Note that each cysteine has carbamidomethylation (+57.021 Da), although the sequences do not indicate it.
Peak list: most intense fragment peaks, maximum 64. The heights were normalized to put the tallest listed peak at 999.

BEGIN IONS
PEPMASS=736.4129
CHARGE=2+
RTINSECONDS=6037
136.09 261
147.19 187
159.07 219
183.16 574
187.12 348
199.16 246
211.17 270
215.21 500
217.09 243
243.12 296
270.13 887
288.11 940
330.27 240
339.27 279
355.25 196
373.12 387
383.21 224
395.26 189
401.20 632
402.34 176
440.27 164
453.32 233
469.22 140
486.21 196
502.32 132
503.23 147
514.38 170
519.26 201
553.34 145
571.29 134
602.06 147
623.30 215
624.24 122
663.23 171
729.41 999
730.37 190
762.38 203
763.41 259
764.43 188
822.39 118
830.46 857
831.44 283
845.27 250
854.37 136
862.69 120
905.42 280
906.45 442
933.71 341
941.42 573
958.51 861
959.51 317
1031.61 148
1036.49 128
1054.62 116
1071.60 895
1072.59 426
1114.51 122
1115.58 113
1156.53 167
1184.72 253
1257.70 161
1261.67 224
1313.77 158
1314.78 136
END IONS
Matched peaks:
- 147.19: y1+
- 519.26: y4+
- 729.41: y6+
- 830.46: y7+
- 958.51: y8+
- 1071.60: y9+
- 1184.72: y10+
- 1313.77: y11+
- 159.07: b2+
- 288.11: b3+
- 401.20: b4+
- 514.38: b5+
- 502.32: y4-NH3+
- 1054.62: y9-NH3+
- 270.13: b3-H2O+
- 383.21: b4-H2O+
- 822.39: b8-H2O+
- 486.21: a5+
- 373.12: y3-H2O+ or a4+
- 402.34: b4+ iso1
- 730.37: y6+ iso1
- 831.44: y7+ iso1
- 959.51: y8+ iso1
- 1072.59: y9+ iso1
- 1314.78: y11+ iso1
Match: ASEILQTPIQLMK (50%) or ASEILQTPLQLMK (50%)

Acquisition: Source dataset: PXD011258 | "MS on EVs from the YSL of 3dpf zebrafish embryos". In terms of species, the sample is from Danio rerio. The sample: material: extracellular vesicles. Protein cleavage by trypsin. Mass spectrometer: LTQ Orbitrap. Fragmentation method: HCD. The fragment scans are low resolution (about ±0.5 m/z).